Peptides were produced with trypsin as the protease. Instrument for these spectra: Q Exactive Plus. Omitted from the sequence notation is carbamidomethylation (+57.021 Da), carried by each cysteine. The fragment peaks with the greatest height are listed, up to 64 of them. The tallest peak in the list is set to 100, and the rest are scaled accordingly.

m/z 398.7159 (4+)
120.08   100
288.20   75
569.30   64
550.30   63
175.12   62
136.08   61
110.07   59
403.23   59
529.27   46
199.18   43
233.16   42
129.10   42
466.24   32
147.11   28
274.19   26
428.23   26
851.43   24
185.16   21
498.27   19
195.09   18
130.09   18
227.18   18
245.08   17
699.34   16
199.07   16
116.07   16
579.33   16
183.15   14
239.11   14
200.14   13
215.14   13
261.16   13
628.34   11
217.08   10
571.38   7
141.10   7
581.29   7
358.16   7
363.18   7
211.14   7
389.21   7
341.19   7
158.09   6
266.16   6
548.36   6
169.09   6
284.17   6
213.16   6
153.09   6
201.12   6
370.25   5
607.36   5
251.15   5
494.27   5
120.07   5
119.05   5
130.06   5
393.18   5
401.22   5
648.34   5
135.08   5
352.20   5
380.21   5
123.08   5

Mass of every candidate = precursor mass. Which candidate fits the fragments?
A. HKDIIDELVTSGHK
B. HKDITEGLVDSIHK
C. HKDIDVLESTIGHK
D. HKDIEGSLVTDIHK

The answer is A. For the b and y ions, the match counts are 10 for A, 4 for B, 5 for C and 4 for D.

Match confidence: secure, 99%
Fragment assignments: 110.07 imm(H) | 129.10 y1-H2O | 130.09 y1-NH3 | 147.11 y1 | 266.16 b2 | 284.17 y2 | 341.19 y3 | 363.18 b3-H2O | 428.23 y4 | 494.27 b4 | 529.27 y5 | 607.36 b5 | 628.34 y6 | 851.43 b7